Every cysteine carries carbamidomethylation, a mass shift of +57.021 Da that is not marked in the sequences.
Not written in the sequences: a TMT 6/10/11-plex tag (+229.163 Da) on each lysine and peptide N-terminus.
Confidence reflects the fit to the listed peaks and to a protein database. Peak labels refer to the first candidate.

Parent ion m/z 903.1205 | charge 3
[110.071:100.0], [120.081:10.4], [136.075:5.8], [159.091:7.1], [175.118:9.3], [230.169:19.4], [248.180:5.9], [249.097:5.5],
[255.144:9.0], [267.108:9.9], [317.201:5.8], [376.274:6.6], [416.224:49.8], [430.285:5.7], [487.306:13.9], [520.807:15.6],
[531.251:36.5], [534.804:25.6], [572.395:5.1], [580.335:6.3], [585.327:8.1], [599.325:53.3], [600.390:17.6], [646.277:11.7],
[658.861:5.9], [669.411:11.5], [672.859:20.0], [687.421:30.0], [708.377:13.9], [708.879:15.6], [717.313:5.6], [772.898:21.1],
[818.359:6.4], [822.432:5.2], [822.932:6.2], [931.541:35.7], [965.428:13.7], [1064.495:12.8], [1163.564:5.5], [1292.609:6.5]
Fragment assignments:
- 110.071: H immonium
- 120.081: F immonium
- 175.118: y1
- 230.169: whole tag
- 249.097: internal-HE-H2O
- 255.144: y2-NH3
- 267.108: internal-HE
- 317.201: b1
- 416.224: y4
- 430.285: b2
- 487.306: b3
- 531.251: y5
- 534.804: b8++
- 572.395: a4
- 599.325: b9++
- 600.390: b4
- 646.277: y6
- 669.411: b5-H2O
- 672.859: b10++
- 687.421: b5
- 708.377: b11++
- 708.879: b11++ isotope
- 717.313: y7
- 772.898: b12++
- 818.359: y8
- 822.432: b13++
- 822.932: b13++ isotope
- 931.541: b7
- 965.428: y9
- 1064.495: y10
- 1163.564: y11
- 1292.609: y12
Candidate peptides: {"SLGISPFHEFAEVVFTAN[+0.9840]DSGPR": 0.99}
Calculated monoisotopic mass: 2706.3492 Da
Precursor error: -3.5 ppm
Share of listed intensity explained: 91%
Bonds covered: 19 of 22
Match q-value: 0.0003
From protein: Transthyretin (TTR, O46375)
Neutral mass: 2706.340 Da
Residues whose order the peaks leave open: P6-F7, S20-P22

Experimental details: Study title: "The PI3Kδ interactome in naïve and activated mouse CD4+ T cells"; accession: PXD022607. Source species: Mus musculus. Experimental condition: material: CD4+ T cell blasts; extract: streptavidin affinity purification; mixed: p110δ-AviTag vs control pull-down, unstimulated vs TCR-stimulated. Protease for the digest: trypsin. The measurements used Q Exactive Plus as the mass spectrometer and HCD for fragmentation.